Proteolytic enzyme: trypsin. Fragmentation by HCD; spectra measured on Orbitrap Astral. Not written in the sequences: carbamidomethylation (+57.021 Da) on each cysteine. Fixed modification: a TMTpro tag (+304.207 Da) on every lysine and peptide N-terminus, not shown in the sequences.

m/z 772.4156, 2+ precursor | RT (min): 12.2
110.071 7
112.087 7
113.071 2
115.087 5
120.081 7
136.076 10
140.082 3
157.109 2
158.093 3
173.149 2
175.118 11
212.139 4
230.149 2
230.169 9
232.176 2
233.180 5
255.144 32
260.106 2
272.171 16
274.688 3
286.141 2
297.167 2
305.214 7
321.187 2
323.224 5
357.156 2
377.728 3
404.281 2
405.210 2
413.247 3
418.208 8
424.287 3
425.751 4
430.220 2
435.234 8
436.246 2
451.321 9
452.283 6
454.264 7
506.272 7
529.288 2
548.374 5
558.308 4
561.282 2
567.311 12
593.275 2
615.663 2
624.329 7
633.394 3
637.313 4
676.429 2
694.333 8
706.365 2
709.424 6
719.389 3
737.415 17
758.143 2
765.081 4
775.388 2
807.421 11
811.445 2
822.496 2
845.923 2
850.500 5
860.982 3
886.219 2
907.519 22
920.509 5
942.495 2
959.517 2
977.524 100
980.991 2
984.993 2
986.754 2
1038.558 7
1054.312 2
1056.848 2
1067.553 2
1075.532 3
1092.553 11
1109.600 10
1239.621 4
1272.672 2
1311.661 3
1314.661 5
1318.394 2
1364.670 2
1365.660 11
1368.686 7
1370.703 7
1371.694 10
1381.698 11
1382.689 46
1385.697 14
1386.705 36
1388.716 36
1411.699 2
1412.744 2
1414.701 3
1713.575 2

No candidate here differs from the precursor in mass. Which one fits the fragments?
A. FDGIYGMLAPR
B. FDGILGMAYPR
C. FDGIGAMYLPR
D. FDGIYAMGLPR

B (FDGILGMAYPR).

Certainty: 0.99
Fragment annotation: 175.118 is y1 | 272.171 is y2 | 435.234 is y3 | 506.272 is y4 | 637.313 is y5 | 694.333 is y6 | 807.421 is y7 | 920.509 is y8 | 977.524 is y9 | 1092.553 is y10 | 452.283 is b1 | 567.311 is b2 | 624.329 is b3 | 737.415 is b4 | 850.500 is b5 | 907.519 is b6 | 1038.558 is b7 | 1109.600 is b8 | 1272.672 is b9 | 157.109 is y1-H2O | 158.093 is y1-NH3 | 255.144 is y2-NH3 | 418.208 is y3-NH3 | 1075.532 is y10-NH3 | 424.287 is a1 | 709.424 is a4 | 260.106 is int(GMA) | 286.141 is int(DGI) | 112.087 is imm R-NH3 | 120.081 is imm F | 136.076 is imm Y | 305.214 is intact tag